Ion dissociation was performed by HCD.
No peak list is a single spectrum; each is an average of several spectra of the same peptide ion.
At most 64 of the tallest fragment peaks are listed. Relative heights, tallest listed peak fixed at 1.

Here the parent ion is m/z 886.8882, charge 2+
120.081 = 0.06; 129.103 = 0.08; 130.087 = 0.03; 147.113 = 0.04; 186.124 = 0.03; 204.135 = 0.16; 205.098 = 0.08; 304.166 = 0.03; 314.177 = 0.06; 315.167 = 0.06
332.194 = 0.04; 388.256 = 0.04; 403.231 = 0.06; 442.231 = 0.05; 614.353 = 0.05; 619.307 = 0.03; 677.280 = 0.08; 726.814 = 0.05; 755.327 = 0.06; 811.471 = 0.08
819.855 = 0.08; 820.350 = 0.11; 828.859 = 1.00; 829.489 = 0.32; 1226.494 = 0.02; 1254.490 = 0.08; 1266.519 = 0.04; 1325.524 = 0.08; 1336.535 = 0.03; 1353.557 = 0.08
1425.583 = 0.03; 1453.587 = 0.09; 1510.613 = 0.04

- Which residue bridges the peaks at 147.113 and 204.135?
  The separation is 57.022, consistent with glycine (G) at residue mass 57.021.

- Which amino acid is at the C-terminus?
  K (lysine).

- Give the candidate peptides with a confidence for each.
  FGVSGC[Carbamidomethyl]TREC[Carbamidomethyl]SEAQGK
Match confidence: firm, 99%

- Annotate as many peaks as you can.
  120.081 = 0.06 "immonium F"; 129.103 = 0.08 "y1-H2O"; 130.087 = 0.03 "y1-NH3"; 147.113 = 0.04 "y1"; 186.124 = 0.03 "y2-H2O"; 204.135 = 0.16 "y2"; 205.098 = 0.08 "b2"; 304.166 = 0.03 "b3"; 314.177 = 0.06 "unassigned"; 315.167 = 0.06 "y3-NH3"
332.194 = 0.04 "y3"; 388.256 = 0.04 "unassigned"; 403.231 = 0.06 "y4"; 442.231 = 0.05 "unassigned"; 614.353 = 0.05 "unassigned"; 619.307 = 0.03 "y6"; 677.280 = 0.08 "unassigned"; 726.814 = 0.05 "unassigned"; 755.327 = 0.06 "unassigned"; 811.471 = 0.08 "unassigned"
819.855 = 0.08 "unassigned"; 820.350 = 0.11 "unassigned"; 828.859 = 1.00 "unassigned"; 829.489 = 0.32 "unassigned"; 1226.494 = 0.02 "unassigned"; 1254.490 = 0.08 "unassigned"; 1266.519 = 0.04 "unassigned"; 1325.524 = 0.08 "unassigned"; 1336.535 = 0.03 "unassigned"; 1353.557 = 0.08 "unassigned"
1425.583 = 0.03 "unassigned"; 1453.587 = 0.09 "unassigned"; 1510.613 = 0.04 "unassigned"